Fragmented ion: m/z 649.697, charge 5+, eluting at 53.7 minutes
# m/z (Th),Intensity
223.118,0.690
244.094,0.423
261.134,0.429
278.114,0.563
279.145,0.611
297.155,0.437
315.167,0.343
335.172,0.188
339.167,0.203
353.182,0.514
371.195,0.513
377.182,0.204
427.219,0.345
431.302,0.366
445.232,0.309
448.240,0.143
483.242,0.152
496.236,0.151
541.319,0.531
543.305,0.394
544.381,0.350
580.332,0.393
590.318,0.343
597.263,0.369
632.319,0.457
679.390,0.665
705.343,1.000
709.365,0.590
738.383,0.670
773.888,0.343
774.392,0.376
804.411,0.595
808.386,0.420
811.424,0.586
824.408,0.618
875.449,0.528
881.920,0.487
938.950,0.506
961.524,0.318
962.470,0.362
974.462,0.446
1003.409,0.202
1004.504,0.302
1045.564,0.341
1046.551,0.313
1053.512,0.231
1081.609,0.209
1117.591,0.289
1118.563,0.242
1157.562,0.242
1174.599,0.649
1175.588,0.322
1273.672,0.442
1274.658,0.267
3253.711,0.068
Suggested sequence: GYYNVFFENYANDTESNVHNKPEEVHK [0.90]
Modified residues: none
Observed mass: 3243.449 Da
Order taken from the database: G1-V5, F6-Y10, S16-V18, H19-K21, P22-K27
Annotation: int. YNV at 377.182, b5 at 597.263, y12^2+ at 709.365, y6 at 738.383, y13^2+ at 773.888, y13^2+ isotope at 774.392, y14^2+ at 824.408, y15^2+ at 881.920, y16^2+ at 938.950, y17^2+ at 974.462, b8-NH3 at 1003.409, y9 at 1117.591

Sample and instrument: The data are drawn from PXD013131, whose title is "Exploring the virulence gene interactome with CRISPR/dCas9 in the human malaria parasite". Sample: Plasmodium falciparum 3D7. Protease used: trypsin. Instrument and fragmentation method: Q Exactive HF-X, HCD.